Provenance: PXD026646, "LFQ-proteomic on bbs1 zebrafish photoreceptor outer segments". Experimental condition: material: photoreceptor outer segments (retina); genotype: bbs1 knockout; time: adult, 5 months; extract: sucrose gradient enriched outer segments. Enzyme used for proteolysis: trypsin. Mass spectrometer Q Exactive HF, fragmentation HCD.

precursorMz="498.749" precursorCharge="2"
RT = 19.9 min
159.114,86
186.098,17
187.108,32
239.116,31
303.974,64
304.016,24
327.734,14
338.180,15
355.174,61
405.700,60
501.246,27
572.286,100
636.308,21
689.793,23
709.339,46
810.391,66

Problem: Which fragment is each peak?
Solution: 338.18 [y2], 501.25 [y3], 572.29 [y4], 709.34 [y5], 355.17 [y5²⁺], 810.39 [y6], 405.70 [y6²⁺], 187.11 [b2], 159.11 [a2], 239.12 [internal TH]

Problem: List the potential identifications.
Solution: SVTHAYYR (99%)

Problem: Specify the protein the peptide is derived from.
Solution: Uncharacterized protein isoform X3 (zgc:112183, A0AC58IQZ8), residues 148 to 155 (not unique: other genes encoding it, 3).